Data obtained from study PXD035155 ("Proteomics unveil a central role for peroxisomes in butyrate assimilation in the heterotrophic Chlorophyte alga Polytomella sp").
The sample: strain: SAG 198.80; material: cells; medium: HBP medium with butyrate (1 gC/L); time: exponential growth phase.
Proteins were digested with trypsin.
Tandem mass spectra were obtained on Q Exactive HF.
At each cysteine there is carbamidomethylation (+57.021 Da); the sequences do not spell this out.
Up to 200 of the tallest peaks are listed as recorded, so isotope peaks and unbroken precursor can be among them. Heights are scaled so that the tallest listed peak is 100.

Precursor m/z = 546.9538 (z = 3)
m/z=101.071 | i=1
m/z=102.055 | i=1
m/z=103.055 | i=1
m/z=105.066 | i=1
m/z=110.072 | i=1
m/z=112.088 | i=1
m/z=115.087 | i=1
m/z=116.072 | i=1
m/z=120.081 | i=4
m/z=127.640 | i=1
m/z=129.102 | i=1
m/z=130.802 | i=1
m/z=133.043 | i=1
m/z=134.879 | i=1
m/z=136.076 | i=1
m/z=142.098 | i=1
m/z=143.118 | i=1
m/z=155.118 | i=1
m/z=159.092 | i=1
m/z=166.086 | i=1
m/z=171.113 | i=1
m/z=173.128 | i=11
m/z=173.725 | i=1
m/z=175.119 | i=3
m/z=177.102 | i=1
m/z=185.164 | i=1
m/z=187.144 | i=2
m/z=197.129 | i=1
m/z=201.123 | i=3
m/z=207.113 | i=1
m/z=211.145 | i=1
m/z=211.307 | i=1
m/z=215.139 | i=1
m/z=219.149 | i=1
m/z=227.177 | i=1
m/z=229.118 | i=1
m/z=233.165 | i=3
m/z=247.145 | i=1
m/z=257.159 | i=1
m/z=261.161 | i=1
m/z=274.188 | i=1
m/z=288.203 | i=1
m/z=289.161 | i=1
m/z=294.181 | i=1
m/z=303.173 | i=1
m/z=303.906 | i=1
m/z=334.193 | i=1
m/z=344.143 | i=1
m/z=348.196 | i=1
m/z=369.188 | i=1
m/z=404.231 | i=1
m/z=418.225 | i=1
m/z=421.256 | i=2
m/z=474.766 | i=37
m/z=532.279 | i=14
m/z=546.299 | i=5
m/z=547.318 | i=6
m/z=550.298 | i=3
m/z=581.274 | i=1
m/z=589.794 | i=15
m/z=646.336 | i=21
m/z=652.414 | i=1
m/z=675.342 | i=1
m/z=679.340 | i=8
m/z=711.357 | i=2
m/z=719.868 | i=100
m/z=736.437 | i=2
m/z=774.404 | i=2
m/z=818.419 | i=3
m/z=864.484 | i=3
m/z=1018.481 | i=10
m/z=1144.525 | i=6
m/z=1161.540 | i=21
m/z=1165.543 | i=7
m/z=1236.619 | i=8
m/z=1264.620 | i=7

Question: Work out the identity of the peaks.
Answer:
175.119: y1
274.188: y2
421.256: y3
550.298: y4
679.340: y5
418.225: y6^2+
474.766: y7^2+
532.279: y8^2+
589.794: y9^2+
646.336: y10^2+
719.868: y11^2+
201.123: b2
257.159: y2-NH3
404.231: y3-NH3
818.419: y6-NH3
711.357: y11-NH3^2+
173.128: a2
219.149: FV-CO internal
229.118: ID internal
233.165: IF-CO internal
247.145: FV internal
261.161: IF internal
344.143: IDD internal
102.055: immonium E
112.088: immonium R-NH3
120.081: immonium F

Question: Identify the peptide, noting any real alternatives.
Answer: SIFIDDLREEFVR
Reliability: 0.99